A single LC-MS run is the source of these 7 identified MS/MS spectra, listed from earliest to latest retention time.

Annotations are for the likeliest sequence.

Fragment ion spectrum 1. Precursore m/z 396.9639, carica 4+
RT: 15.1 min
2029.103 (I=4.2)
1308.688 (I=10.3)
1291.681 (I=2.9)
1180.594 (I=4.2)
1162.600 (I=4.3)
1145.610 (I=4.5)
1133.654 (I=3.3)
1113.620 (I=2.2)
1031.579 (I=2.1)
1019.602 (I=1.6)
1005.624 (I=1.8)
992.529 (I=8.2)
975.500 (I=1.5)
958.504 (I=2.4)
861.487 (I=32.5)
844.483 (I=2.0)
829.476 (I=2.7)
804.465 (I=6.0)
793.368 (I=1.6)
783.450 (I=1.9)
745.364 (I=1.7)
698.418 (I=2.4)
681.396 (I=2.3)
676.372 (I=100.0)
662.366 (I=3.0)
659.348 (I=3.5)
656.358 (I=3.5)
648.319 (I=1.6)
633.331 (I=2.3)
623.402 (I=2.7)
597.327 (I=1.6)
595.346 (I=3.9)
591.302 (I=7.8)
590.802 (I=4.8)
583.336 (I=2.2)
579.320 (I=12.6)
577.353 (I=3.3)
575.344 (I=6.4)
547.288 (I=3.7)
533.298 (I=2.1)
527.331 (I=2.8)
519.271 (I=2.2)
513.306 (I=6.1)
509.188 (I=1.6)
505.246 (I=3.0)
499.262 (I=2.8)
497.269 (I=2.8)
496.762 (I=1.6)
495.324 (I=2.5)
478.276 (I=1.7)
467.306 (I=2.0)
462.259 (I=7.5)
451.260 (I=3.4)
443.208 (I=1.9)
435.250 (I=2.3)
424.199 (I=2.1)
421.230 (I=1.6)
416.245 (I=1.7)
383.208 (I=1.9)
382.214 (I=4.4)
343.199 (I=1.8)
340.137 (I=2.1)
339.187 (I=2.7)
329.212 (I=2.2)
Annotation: 451.260 y(3), 579.320 y(4), 676.372 y(5), 804.465 y(6), 861.487 y(7), 992.529 y(8), 496.762 y(8)^2, 547.288 y(9)^2, 1180.594 y(10), 590.802 y(10)^2, 1308.688 y(11), 659.348 y(5)-NH3, 975.500 y(8)-NH3, 1162.600 y(10)-H2O, 1291.681 y(11)-NH3, 329.212 IKS internal, 382.214 PQR internal
Potential peptides:
  YIKSTMGKPQRLY, 99%
Formula: C72H117N19O19S

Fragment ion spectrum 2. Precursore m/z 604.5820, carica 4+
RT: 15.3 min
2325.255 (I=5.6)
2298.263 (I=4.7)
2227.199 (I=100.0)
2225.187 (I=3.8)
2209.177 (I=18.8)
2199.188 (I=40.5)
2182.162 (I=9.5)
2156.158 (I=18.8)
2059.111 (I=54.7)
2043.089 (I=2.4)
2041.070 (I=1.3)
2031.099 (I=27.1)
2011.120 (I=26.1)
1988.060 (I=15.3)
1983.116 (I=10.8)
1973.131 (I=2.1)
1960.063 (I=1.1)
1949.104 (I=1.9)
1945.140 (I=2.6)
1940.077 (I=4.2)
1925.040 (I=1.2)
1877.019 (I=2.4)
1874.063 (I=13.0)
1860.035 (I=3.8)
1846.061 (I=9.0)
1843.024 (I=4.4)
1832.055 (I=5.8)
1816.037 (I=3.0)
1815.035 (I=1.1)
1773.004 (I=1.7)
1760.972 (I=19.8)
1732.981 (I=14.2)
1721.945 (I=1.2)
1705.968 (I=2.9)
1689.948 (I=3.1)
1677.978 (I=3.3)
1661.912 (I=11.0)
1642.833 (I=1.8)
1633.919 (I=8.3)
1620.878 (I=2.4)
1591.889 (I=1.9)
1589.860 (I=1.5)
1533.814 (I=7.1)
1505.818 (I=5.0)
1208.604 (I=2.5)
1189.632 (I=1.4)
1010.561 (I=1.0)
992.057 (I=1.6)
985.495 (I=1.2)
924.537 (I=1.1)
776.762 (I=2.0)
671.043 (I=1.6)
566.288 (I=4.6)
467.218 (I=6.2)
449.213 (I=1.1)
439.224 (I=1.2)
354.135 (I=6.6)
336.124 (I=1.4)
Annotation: 1620.878 y(15), 1721.945 y(16), 1949.104 y(18), 2199.188 y(20), 354.135 b(3), 467.218 b(4), 566.288 b(5), 1189.632 b(10), 1860.035 b(16), 1988.060 b(17), 2059.111 b(18), 2156.158 b(19), 2227.199 b(20), 1832.055 y(17)-H2O, 2182.162 y(20)-NH3, 336.124 b(3)-H2O, 449.213 b(4)-H2O, 1843.024 b(16)-NH3, 985.495 b(17)-H2O^2, 2041.070 b(18)-H2O, 2209.177 b(20)-H2O, 439.224 a(4), 1960.063 a(17), 2031.099 a(18)
Potential peptides:
  TDHLVKTHTRVSVQRTQAPAVA, 99%
Formula: C103H175N35O32

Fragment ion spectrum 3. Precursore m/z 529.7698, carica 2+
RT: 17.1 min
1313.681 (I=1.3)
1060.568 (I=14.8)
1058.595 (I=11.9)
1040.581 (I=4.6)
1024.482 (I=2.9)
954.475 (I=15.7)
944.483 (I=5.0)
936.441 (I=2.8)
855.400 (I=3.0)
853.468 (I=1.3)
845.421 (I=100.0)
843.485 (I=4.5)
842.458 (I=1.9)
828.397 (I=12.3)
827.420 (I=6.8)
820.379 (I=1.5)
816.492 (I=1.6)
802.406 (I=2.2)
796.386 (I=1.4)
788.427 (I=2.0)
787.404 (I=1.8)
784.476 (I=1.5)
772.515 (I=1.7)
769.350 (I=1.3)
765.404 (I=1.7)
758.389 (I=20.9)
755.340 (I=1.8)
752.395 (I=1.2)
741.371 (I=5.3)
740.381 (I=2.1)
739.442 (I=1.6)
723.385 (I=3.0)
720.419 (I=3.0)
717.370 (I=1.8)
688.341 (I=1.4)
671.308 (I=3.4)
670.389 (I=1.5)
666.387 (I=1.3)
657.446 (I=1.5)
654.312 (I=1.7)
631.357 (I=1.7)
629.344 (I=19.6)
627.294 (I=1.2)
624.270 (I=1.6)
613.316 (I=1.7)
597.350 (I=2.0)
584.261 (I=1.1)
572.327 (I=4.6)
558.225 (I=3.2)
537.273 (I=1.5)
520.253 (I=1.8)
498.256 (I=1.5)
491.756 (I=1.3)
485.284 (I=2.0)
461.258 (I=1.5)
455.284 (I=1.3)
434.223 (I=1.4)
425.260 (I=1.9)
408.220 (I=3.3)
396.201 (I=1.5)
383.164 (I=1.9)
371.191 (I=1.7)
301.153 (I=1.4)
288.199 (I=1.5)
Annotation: 288.199 y(2), 425.260 y(3), 572.327 y(4), 629.344 y(5), 758.389 y(6), 845.421 y(7), 944.483 y(8), 301.153 b(3), 740.381 y(6)-H2O, 741.371 y(6)-NH3, 371.191 y(6)-NH3^2, 827.420 y(7)-H2O, 828.397 y(7)-NH3
Potential peptides:
  NVSEGFHLR, 99%
Formula: C46H71N15O14

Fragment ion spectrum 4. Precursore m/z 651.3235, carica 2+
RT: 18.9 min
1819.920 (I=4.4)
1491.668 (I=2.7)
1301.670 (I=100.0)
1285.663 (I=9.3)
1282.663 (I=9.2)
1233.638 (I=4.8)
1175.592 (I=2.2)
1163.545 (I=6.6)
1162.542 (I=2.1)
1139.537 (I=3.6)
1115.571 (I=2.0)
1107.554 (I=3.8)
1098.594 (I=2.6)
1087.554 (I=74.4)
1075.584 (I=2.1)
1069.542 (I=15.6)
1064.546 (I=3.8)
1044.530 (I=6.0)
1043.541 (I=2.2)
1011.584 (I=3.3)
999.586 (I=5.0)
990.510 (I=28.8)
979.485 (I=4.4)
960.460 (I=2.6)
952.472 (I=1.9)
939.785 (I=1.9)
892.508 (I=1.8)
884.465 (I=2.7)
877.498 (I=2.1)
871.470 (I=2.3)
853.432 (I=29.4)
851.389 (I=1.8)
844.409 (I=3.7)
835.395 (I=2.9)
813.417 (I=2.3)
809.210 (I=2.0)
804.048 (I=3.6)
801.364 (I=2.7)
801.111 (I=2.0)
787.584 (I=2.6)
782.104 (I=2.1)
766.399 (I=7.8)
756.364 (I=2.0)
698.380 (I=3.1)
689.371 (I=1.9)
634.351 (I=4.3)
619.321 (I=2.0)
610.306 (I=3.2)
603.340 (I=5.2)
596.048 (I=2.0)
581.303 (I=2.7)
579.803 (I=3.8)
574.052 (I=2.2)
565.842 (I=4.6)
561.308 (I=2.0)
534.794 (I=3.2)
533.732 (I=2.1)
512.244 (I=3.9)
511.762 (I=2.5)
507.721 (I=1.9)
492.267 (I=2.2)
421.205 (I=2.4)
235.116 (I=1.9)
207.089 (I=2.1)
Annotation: 603.340 y(5), 766.399 y(6), 853.432 y(7), 990.510 y(8), 1087.554 y(9), 1069.542 y(9)-H2O
Potential peptides:
  DVPHSYSVLER, 99%
Formula: C57H88N16O19

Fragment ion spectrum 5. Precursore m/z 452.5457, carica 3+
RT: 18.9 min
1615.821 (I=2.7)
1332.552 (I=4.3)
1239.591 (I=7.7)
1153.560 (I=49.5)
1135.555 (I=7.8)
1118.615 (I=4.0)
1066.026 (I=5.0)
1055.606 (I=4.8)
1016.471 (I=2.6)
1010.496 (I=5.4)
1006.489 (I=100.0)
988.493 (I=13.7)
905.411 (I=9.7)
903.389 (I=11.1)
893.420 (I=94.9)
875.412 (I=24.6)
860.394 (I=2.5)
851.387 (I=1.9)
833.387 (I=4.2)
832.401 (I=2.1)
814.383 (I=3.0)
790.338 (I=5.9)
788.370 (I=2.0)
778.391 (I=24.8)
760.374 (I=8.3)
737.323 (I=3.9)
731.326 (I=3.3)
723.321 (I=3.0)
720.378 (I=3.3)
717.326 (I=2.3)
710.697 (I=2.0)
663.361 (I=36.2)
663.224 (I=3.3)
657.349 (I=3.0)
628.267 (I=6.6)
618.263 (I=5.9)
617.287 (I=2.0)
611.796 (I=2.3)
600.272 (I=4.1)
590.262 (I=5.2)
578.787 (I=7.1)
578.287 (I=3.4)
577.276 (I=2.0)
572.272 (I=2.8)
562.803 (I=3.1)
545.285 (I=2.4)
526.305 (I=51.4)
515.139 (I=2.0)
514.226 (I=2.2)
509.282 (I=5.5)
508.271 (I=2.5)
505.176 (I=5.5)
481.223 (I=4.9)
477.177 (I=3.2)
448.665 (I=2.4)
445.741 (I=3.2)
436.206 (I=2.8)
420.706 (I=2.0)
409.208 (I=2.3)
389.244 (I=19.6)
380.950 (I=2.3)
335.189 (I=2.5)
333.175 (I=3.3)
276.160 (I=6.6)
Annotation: 276.160 y(2), 389.244 y(3), 526.305 y(4), 663.361 y(5), 778.391 y(6), 893.420 y(7), 1006.489 y(8), 1153.560 y(9), 577.276 y(9)^2, 509.282 y(4)-NH3, 760.374 y(6)-H2O, 875.412 y(7)-H2O, 988.493 y(8)-H2O, 1135.555 y(9)-H2O, 611.796 y(10)-H2O^2, 505.176 DDHH internal
Potential peptides:
  DSFLDDHHLTR, 99%
Formula: C58H86N18O20

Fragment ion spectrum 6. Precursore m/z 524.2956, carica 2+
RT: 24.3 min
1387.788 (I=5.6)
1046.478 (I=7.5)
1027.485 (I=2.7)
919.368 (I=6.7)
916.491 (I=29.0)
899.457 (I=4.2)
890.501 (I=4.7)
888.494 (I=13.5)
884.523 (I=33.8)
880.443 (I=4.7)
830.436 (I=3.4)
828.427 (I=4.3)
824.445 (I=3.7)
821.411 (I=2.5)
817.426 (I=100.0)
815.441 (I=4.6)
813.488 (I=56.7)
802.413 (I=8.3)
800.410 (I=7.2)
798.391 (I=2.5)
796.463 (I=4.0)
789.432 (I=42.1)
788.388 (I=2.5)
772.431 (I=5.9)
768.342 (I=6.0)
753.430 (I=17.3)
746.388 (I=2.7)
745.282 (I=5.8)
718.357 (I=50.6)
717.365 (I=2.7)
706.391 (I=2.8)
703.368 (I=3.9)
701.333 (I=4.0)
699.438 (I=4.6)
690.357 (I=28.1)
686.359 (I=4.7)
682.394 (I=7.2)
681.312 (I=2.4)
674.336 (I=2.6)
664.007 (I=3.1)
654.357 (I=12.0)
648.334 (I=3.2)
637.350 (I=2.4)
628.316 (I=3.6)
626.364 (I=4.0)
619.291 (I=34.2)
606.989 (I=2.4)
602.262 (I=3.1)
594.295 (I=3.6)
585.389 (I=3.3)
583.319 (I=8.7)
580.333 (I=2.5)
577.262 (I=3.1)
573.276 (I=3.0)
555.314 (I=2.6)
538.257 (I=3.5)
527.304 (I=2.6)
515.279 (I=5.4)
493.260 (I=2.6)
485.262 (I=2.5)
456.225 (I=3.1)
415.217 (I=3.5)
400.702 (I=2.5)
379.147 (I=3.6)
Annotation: 699.438 y(6), 813.488 y(7), 884.523 y(8), 619.291 b(5), 718.357 b(6), 817.426 b(7), 916.491 b(8), 796.463 y(7)-NH3, 602.262 b(5)-NH3, 701.333 b(6)-NH3, 400.702 b(7)-NH3^2, 899.457 b(8)-NH3, 690.357 a(6), 789.432 a(7), 888.494 a(8), 456.225 ANNR internal
Potential peptides:
  YANNRVVVL, 99%
Formula: C47H78N14O13

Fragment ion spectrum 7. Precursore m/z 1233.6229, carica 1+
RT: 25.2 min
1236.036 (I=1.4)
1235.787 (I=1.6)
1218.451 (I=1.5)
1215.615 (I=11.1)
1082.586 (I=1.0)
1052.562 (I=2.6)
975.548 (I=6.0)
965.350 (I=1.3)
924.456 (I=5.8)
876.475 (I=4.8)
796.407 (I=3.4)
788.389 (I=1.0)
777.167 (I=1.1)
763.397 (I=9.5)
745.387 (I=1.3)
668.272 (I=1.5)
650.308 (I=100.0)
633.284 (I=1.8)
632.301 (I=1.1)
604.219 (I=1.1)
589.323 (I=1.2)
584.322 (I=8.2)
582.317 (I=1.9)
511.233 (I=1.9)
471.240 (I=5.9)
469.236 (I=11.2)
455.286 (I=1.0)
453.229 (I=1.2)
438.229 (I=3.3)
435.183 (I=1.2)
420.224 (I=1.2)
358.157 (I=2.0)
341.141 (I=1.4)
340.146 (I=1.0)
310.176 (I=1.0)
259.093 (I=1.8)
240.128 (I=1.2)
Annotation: 310.176 y(2), 438.229 y(3), 650.308 y(5), 763.397 y(6), 876.475 y(7), 975.548 y(8), 259.093 b(2), 358.157 b(3), 471.240 b(4), 584.322 b(5), 796.407 b(7), 924.456 b(8), 1052.562 b(9), 420.224 y(3)-H2O, 632.301 y(5)-H2O, 633.284 y(5)-NH3, 745.387 y(6)-H2O, 1215.615 precursor-H2O, 341.141 PDQ internal, 455.286 EVLI internal, 469.236 PDQK internal
Potential peptides:
  EEVLIPDQKY, 99%
Formula: C56H88N12O19

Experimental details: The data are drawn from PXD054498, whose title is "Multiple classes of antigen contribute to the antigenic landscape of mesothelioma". The origin of the sample is Homo sapiens. Sample conditions: material: pleural effusion cells; clinical group: epithelioid malignant pleural mesothelioma; extract: HLA class I peptides (W6/32 immunoprecipitation). Peptides analyzed as is, no protease digest. The mass spectrometer was Bruker Daltonics timsTOF series.